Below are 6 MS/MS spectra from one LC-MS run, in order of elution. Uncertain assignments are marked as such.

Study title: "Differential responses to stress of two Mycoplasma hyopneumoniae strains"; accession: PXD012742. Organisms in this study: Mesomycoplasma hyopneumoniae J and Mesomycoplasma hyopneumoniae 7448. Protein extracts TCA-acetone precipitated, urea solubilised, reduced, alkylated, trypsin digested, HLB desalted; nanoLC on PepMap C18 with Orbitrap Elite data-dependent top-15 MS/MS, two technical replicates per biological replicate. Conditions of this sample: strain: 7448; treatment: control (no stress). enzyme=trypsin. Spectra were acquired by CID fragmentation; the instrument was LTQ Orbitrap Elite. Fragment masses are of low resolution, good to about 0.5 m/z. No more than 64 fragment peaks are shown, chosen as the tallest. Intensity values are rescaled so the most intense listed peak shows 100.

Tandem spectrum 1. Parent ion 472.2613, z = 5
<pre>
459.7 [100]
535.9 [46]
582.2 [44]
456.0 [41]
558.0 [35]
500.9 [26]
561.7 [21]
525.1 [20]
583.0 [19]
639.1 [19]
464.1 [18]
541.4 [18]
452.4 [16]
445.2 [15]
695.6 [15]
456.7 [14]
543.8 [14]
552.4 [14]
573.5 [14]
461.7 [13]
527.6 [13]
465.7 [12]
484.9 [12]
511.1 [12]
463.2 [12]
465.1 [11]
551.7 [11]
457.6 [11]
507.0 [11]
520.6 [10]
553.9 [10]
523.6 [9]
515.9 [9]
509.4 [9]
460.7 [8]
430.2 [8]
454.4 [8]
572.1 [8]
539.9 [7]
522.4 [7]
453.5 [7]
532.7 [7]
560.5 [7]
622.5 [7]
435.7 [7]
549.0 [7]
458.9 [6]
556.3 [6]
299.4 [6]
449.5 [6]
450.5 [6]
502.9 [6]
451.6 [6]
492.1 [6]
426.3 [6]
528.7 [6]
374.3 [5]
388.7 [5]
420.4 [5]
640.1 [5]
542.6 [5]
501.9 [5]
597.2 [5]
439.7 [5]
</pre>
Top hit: M(+15.99)INKHISQILYNRDQIKAR, more likely than not, 75%; else anything else, less likely, 25%
Measured neutral mass: 2356.270 Da
Identified fragments: 374.3 [y3]; 484.9 [b8 2+]; 535.9 [y13 3+]; 541.4 [b9 2+]; 582.2 [y9 2+]; 639.1 [y10 2+]; 695.6 [y11 2+]

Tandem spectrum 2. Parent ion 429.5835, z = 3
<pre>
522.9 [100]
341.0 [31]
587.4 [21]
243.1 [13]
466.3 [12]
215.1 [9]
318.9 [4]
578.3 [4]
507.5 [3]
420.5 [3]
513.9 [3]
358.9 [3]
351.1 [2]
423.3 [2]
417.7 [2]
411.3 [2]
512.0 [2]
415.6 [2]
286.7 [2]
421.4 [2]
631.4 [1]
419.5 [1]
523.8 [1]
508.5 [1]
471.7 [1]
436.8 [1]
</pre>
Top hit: LEITEEGLRVK, highly likely, 95%
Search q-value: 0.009; Organism: Mesomycoplasma hyopneumoniae; Measured neutral mass: 1285.729 Da; Residues whose order the peaks leave open: T4-E5, E6-K11
Identified fragments: 215.1 [a2]; 243.1 [b2]; 351.1 [y6 2+]; 466.3 [y8 2+]; 513.9 [y9-H2O 2+]; 522.9 [y9 2+]; 578.3 [y10-H2O 2+]; 587.4 [y10 2+]

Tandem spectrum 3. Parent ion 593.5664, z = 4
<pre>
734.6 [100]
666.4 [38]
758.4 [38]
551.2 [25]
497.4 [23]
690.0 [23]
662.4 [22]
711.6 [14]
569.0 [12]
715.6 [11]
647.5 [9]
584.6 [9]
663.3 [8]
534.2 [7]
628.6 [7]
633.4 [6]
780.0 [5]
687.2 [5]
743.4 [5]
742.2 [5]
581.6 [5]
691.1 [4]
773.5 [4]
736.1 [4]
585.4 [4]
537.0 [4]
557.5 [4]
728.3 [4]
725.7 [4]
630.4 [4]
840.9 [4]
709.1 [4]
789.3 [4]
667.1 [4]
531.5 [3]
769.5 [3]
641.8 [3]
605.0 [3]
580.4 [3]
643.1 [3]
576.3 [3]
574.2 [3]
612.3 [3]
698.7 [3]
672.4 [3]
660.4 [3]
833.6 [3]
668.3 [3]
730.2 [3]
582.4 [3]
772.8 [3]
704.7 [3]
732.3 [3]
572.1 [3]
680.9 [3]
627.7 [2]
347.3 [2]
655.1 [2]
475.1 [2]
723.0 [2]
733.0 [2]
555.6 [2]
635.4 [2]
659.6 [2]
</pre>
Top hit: VAGFGGPGHKGGPSGDLHLEINVR, highly likely, 85%; else anything else, less likely, 15%
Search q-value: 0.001; Organism: Mesomycoplasma hyopneumoniae; Measured neutral mass: 2370.236 Da; Residues whose order the peaks leave open: F4-G5, G6-D16, L17-H18, E20-I21, N22-R24
Identified fragments: 497.4 [y8 2+]; 551.2 [b13-H2O 2+]; 630.4 [y5]; 647.5 [y19 3+]; 662.4 [b21 3+]; 666.4 [y20 3+ or y12-H2O 2+]; 690.0 [b16 2+]; 715.6 [y21 3+]; 734.6 [y22 3+]; 743.4 [y6]; 758.4 [y23 3+]

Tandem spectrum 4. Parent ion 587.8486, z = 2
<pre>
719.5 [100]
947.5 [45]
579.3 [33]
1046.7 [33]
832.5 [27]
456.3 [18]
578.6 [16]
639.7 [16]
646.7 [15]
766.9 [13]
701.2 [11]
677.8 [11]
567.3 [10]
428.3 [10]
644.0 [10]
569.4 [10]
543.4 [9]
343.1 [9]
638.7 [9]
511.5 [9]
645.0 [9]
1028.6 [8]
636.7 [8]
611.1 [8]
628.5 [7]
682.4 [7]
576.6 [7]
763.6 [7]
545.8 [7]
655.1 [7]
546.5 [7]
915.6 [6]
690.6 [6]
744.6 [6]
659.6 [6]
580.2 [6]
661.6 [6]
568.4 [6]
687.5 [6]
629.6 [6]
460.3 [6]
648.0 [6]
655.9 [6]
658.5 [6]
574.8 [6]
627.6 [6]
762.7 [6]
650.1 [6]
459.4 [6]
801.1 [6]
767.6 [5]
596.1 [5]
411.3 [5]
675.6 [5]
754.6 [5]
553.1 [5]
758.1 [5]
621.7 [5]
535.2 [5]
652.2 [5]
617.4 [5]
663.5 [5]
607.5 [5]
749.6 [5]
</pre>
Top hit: KVDIPSFQLK, almost certain, 98%
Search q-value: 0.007; Organism: Mesomycoplasma hyopneumoniae; Measured neutral mass: 1173.683 Da; Residues whose order the peaks leave open: P5-Q8
Identified fragments: 343.1 [b3]; 428.3 [a4]; 456.3 [b4]; 719.5 [y6]; 832.5 [y7]; 915.6 [b8]; 947.5 [y8]; 1028.6 [b9]; 1046.7 [y9]

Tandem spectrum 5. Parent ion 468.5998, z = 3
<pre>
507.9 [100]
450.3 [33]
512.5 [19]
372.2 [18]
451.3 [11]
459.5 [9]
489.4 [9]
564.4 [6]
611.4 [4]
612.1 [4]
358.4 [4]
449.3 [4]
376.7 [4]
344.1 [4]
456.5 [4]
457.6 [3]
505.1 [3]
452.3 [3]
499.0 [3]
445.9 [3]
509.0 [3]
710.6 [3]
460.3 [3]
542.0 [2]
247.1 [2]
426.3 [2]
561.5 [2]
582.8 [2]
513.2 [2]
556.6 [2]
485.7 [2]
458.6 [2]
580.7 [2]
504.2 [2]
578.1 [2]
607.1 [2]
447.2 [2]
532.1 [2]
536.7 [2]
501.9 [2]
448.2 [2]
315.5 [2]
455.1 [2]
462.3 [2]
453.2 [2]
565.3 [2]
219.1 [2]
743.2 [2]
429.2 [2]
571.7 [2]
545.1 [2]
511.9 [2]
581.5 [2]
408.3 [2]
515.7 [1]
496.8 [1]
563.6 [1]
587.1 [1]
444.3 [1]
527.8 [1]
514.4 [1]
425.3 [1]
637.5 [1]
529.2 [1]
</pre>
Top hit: EFLPESAELKIK, more likely than not, 80%; else anything else, less likely, 20%
Measured neutral mass: 1402.778 Da
Identified fragments: 372.2 [b3-H2O]; 450.3 [y8-H2O 2+]; 459.5 [y8 2+]; 507.9 [y9 2+]

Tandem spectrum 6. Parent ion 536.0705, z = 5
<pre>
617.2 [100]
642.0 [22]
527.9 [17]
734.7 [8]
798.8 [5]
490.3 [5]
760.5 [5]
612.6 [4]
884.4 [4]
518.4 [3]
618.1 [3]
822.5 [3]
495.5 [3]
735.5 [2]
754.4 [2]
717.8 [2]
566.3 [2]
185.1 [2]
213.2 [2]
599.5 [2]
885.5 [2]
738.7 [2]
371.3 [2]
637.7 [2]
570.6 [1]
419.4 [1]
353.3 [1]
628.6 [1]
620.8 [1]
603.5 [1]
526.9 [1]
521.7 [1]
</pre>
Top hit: IVADQYKYDLPDHEYKYFIQK, highly likely, 90%
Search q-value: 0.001; Organism: Mesomycoplasma hyopneumoniae; Measured neutral mass: 2675.316 Da; Residues whose order the peaks leave open: I1-Y8, P11-E14, Y15-K21
Identified fragments: 490.3 [y11 3+]; 495.5 [y7 2+]; 518.4 [y4-NH3]; 527.9 [y12 3+]; 566.3 [y13 3+]; 734.7 [y11 2+]